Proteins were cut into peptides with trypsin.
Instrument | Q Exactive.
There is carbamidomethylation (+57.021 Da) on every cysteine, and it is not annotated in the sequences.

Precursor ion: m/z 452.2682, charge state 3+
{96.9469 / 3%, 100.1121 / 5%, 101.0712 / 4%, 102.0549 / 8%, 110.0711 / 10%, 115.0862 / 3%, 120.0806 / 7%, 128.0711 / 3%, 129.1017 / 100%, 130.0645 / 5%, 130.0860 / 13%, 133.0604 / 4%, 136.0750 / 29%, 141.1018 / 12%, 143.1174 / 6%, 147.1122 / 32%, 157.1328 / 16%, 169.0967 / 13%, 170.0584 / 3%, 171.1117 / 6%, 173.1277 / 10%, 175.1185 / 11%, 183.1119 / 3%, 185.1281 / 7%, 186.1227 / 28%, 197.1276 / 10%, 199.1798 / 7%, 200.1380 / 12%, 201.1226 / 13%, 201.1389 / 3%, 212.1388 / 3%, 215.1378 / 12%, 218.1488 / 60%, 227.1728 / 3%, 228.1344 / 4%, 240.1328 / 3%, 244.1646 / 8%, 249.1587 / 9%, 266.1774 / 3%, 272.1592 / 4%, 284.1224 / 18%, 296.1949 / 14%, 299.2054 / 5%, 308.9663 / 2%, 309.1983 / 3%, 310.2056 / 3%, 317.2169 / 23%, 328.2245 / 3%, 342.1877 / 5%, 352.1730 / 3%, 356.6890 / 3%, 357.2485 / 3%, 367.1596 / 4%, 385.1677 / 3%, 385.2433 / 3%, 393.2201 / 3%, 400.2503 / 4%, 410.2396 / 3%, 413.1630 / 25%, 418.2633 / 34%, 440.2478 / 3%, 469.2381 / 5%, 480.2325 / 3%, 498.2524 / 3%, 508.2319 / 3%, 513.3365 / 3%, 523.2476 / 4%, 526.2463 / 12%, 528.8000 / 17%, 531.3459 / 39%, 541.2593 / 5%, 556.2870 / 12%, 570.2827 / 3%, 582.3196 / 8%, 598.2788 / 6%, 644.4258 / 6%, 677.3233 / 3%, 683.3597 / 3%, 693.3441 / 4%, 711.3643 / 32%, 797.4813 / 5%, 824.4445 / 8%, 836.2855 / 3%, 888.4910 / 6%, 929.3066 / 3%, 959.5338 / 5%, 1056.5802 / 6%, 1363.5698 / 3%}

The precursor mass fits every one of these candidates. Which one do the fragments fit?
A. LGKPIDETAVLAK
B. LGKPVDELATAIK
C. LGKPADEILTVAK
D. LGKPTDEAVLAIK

LGKPADEILTVAK, listed as C. A count of matched b and y ions gives 7 for A, 6 for B, 16 for C and 7 for D.

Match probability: 0.99
Peak assignments: 102.0549 is imm. E | 129.1017 is y1-H2O | 130.0860 is y1-NH3 | 141.1018 is b3-H2O 2+ | 143.1174 is a2 | 147.1122 is y1 | 171.1117 is b2 | 200.1380 is y2-H2O | 201.1226 is y2-NH3 | 201.1389 is y2-H2O isotope | 218.1488 is y2 | 266.1774 is y5 2+ | 272.1592 is internal-TVA | 284.1224 is internal-PAD | 299.2054 is b3 | 317.2169 is y3 | 385.2433 is internal-LTVA | 400.2503 is y4-H2O | 413.1630 is internal-PADE | 418.2633 is y4 | 513.3365 is y5-H2O | 526.2463 is internal-PADEI | 528.8000 is y10 2+ | 531.3459 is y5 | 582.3196 is b6 | 644.4258 is y6 | 693.3441 is b7-H2O | 711.3643 is b7 | 824.4445 is b8 | 888.4910 is y8 | 959.5338 is y9 | 1056.5802 is y10